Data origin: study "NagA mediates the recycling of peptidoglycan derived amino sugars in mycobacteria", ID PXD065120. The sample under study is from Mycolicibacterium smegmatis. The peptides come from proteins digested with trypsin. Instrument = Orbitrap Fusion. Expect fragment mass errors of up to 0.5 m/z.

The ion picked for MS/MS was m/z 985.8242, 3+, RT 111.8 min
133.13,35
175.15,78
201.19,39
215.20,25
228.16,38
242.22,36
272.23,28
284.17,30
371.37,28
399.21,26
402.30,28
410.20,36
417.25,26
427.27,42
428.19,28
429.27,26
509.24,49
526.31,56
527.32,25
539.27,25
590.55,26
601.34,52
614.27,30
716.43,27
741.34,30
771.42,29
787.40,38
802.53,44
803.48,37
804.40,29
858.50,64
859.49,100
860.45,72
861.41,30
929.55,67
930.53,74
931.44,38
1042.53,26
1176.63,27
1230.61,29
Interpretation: NLGAAVPDPGEFTDEDTALLAAADALLER
Probability: 0.90
Modified residues: none; Calculated mass: 2954.4509 Da; Share of listed intensity explained: 38%; Cleavages seen: 11 of 28; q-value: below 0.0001; From protein: Methionine--tRNA ligase (metG, I7FSA8); Protein positions: 371-399; Protein's organism: Mycolicibacterium smegmatis; Precursor neutral mass: 2954.451 Da; Order not fixed by the main ion series: N1-L2, G3-A5, P7-L19, A25-L26, L27-E28
Labelled peaks:
175.15: y1
929.55: y9
858.50: y8
526.31: b6
601.34: y5
427.27: b5
228.16: b2
787.40: y7
410.20: b5-NH3
716.43: y6
417.25: y3
1042.53: y10
399.21: y3-H2O or a5
527.32: b6 13C